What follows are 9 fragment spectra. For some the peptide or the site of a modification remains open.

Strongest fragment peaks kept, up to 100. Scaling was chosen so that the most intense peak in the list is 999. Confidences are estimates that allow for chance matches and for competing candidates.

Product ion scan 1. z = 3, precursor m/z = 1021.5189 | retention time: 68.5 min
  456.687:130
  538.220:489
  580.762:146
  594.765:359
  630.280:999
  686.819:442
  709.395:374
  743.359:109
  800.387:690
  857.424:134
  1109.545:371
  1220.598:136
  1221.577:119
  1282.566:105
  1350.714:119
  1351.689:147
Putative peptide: DRQTNHC[Carbamidomethyl]YIAILNIIQGEVDPTQVHK
Match confidence: highly likely
Alternative assignments: none close
Molecular formula: C132H212N40O42S; Matched intensity: 87%; Backbone bonds with an ion: 10 of 25; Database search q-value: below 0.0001
Identified fragments: 456.69 -> b7++; 538.22 -> b8++; 594.77 -> b9++; 630.28 -> b10++; 686.82 -> b11++; 709.40 -> y6; 743.36 -> b12++; 800.39 -> b13++; 1109.55 -> y10; 1220.60 -> y11-NH3; 1350.71 -> y12

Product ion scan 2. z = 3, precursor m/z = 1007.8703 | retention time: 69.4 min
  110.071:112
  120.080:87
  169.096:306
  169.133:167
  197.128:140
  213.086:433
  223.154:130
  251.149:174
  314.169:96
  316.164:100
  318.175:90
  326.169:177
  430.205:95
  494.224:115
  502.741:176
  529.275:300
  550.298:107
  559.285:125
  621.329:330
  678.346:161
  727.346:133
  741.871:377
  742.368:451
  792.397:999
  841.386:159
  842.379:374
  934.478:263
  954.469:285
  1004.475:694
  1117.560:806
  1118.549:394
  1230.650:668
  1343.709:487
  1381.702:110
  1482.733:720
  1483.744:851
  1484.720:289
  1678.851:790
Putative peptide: HIADLAGNPDLILPVPAFNVINGGSHAGNK
Match confidence: highly likely
Alternative assignments: none close
Molecular formula: C135H213N39O40; Matched intensity: 88%; Backbone bonds with an ion: 14 of 29; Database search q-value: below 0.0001
Identified fragments: 110.07 -> immonium H; 120.08 -> immonium F; 169.10 -> int. PA; 169.13 -> int. PV-CO; 197.13 -> int. PV; 213.09 -> int. PD; 223.15 -> a2; 251.15 -> b2; 316.16 -> int. PAF; 318.18 -> y3; 326.17 -> int. PDL; 430.21 -> int. PAFN; 494.22 -> b10-NH3++; 502.74 -> b10++; 529.28 -> int. PAFNV; 550.30 -> b5; 559.29 -> b11++; 621.33 -> b6; 678.35 -> b7; 727.35 -> y8; 741.87 -> y15++; 742.37 -> y15++ isotope; 792.40 -> b8; 841.39 -> y9; 954.47 -> y10; 1004.48 -> b10; 1117.56 -> b11; 1230.65 -> b12; 1343.71 -> b13; 1482.73 -> y15; 1483.74 -> y15 isotope; 1678.85 -> y17

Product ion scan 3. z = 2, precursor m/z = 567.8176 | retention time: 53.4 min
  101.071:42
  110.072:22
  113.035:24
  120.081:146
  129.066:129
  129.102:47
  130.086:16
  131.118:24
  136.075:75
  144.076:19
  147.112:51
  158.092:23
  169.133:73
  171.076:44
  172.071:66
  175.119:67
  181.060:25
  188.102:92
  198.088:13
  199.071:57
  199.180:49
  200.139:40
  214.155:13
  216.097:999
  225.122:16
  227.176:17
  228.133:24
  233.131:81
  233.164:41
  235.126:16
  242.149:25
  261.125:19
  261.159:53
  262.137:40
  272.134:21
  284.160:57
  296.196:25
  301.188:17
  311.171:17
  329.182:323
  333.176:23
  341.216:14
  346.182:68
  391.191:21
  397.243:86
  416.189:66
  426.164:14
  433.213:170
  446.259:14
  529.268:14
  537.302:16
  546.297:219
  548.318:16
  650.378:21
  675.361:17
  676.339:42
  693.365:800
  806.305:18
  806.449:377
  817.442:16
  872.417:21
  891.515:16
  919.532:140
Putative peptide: TNLIFLSGNR
Match confidence: almost certain
Alternative assignments: none close
Molecular formula: C50H83N15O15; Matched intensity: 78%; Backbone bonds with an ion: 7 of 9; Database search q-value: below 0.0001
Identified fragments: 120.08 -> immonium F; 144.08 -> int. GN-CO; 158.09 -> y1-NH3; 172.07 -> int. GN; 175.12 -> y1; 188.10 -> a2; 198.09 -> b2-H2O; 199.07 -> b2-NH3; 199.18 -> int. LI-CO; 200.14 -> int. NL-CO; 216.10 -> b2; 227.18 -> int. LI; 228.13 -> int. NL; 233.16 -> int. IF-CO; 261.16 -> int. IF; 272.13 -> y2-NH3; 301.19 -> a3; 311.17 -> b3-H2O; 329.18 -> b3; 341.22 -> int. NLI; 346.18 -> y3; 416.19 -> y4-NH3; 433.21 -> y4; 529.27 -> y5-NH3; 546.30 -> y5; 675.36 -> y6-H2O; 676.34 -> y6-NH3; 693.37 -> y6; 806.45 -> y7; 919.53 -> y8

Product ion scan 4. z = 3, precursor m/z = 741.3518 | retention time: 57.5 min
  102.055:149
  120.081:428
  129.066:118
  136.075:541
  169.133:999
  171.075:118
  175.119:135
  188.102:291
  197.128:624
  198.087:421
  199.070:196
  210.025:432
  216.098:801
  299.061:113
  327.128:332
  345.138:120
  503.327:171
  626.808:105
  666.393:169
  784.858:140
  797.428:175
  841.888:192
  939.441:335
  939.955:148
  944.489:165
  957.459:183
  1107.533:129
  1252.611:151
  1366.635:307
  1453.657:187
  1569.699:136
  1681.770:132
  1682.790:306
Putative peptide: NTEPVLDSDGSYFMYSKLR
Match confidence: almost certain
Alternative assignments: none close
Molecular formula: C98H148N24O33S; Matched intensity: 76%; Backbone bonds with an ion: 11 of 18; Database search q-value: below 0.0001
Identified fragments: 102.06 -> immonium E; 120.08 -> immonium F; 136.08 -> immonium Y; 169.13 -> int. PV-CO; 175.12 -> y1; 188.10 -> a2; 197.13 -> int. PV; 198.09 -> b2-H2O; 199.07 -> b2-NH3; 216.10 -> b2; 327.13 -> b3-H2O; 345.14 -> b3; 503.33 -> y4; 666.39 -> y5; 784.86 -> y13++; 797.43 -> y6; 939.44 -> y16++; 944.49 -> y7; 1366.64 -> y11; 1453.66 -> y12; 1681.77 -> y14

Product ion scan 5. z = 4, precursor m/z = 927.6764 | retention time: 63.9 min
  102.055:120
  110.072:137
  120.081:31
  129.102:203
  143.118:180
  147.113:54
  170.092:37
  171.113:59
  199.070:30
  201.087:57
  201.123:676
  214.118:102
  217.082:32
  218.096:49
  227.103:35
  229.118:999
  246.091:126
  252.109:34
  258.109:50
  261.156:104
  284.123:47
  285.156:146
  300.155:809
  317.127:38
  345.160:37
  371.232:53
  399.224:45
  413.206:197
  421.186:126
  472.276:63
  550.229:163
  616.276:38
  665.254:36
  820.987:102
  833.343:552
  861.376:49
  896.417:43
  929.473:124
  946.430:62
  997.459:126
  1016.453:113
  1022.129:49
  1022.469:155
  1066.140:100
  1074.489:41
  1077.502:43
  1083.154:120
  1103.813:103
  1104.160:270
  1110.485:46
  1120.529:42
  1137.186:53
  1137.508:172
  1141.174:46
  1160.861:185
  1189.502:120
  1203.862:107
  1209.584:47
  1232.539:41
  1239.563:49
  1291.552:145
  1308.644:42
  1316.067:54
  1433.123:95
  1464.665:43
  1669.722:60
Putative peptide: VEAVNMAEGIIHDTETKM[Oxidation]EEFKDQLPADEC[Carbamidomethyl]NK
Match confidence: about even
Alternative assignments: VEAVNM[Oxidation]AEGIIHDTETKMEEFKDQLPADEC[Carbamidomethyl]NK, less likely
Identified fragments (top candidate): 102.06 -> immonium E; 110.07 -> immonium H; 120.08 -> immonium F; 129.10 -> y1-H2O; 143.12 -> int. AV-CO; 147.11 -> y1; 171.11 -> int. AV; 199.07 -> int. DT-H2O; 201.09 -> int. EA; 201.12 -> a2; 214.12 -> int. VN; 217.08 -> int. DT; 218.10 -> int. NM-CO; 229.12 -> b2; 246.09 -> int. NM; 258.11 -> int. AEG; 261.16 -> y2; 284.12 -> int. PAD; 285.16 -> int. AVN; 300.16 -> b3; 317.13 -> int. NMA; 345.16 -> int. VNM; 399.22 -> b4; 421.19 -> y3; 550.23 -> y4; 665.25 -> y5; 833.34 -> y7; 946.43 -> y8; 997.46 -> b10-NH3; 1022.13 -> y26+++; 1022.47 -> y26+++ isotope; 1074.49 -> y9; 1103.81 -> y28+++; 1189.50 -> y10; 1464.67 -> y12

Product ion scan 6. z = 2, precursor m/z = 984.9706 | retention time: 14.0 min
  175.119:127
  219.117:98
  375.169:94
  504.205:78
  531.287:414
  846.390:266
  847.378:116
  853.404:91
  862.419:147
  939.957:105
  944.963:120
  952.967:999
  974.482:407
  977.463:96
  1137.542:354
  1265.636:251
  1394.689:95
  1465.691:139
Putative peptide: M[Oxidation]VQEAEKYKAEDEVQR
Match confidence: almost certain
Alternative assignments: none close
Molecular formula: C82H133N23O31S; Matched intensity: 85%; Backbone bonds with an ion: 9 of 15; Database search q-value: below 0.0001
Identified fragments: 175.12 -> y1; 219.12 -> a2; 375.17 -> b3; 504.21 -> b4; 531.29 -> y4; 846.39 -> y7; 853.40 -> y14-NH3++; 952.97 -> precursor-CH4SO++; 974.48 -> y8; 1137.54 -> y9; 1265.64 -> y10; 1394.69 -> y11; 1465.69 -> y12

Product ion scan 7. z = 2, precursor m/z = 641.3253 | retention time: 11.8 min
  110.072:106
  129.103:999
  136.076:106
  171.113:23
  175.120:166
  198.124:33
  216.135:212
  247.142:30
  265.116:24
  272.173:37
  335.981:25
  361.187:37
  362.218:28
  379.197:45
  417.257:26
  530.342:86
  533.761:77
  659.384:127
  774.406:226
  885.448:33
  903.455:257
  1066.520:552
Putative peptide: SKYEDEINKR
Match confidence: almost certain
Alternative assignments: none close
Molecular formula: C54H88N16O20; Matched intensity: 61%; Backbone bonds with an ion: 7 of 9; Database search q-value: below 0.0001
Identified fragments: 136.08 -> immonium Y; 175.12 -> y1; 198.12 -> b2-H2O; 216.14 -> b2; 361.19 -> b3-H2O; 379.20 -> b3; 417.26 -> y3; 530.34 -> y4; 533.76 -> y8++; 659.38 -> y5; 774.41 -> y6; 885.45 -> y7-H2O; 903.46 -> y7; 1066.52 -> y8

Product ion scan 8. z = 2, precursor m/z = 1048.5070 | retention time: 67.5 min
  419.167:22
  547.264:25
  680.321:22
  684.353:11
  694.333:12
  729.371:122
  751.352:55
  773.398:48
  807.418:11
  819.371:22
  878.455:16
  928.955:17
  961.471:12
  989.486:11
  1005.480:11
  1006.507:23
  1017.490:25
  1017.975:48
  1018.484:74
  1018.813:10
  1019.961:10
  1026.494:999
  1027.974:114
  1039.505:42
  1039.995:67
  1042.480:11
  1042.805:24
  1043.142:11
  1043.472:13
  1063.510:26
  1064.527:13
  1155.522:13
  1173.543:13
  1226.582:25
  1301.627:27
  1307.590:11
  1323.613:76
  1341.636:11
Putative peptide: DQPGRQEKMSIYQAMWK
Match confidence: about even
Alternative assignments: none close
Identified fragments: 1026.49 -> y8; 1039.51 -> precursor-H2O++; 1040.00 -> precursor-NH3++

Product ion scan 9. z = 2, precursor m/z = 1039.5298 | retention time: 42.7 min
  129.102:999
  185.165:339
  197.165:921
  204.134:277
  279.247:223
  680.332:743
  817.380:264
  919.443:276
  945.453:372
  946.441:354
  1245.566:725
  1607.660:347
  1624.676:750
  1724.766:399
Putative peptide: KIIVDTYGGWGAHGGGAFSGK
Match confidence: highly likely
Alternative assignments: none close
Molecular formula: C95H140N26O27; Matched intensity: 64%; Backbone bonds with an ion: 6 of 20; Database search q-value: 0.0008
Identified fragments: 129.10 -> y1-H2O; 204.13 -> y2; 680.33 -> y8; 817.38 -> y9; 945.45 -> y11; 1245.57 -> y14; 1607.66 -> y17-NH3; 1624.68 -> y17

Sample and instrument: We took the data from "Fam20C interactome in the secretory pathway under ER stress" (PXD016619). Source species: Homo sapiens. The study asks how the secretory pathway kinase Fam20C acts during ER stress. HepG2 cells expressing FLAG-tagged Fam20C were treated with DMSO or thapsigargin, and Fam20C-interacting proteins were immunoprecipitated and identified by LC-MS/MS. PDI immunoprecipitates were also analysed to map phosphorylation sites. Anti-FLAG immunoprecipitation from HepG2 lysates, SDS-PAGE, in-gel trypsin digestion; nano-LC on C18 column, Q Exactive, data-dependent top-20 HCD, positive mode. Conditions of this sample: strain: HepG2; material: cells; genotype: FLAG-tagged Fam20C overexpression; extract: anti-FLAG immunoprecipitation, in-gel digest. Protease for the digest: trypsin. Acquisition details: instrument Q Exactive, fragmentation HCD.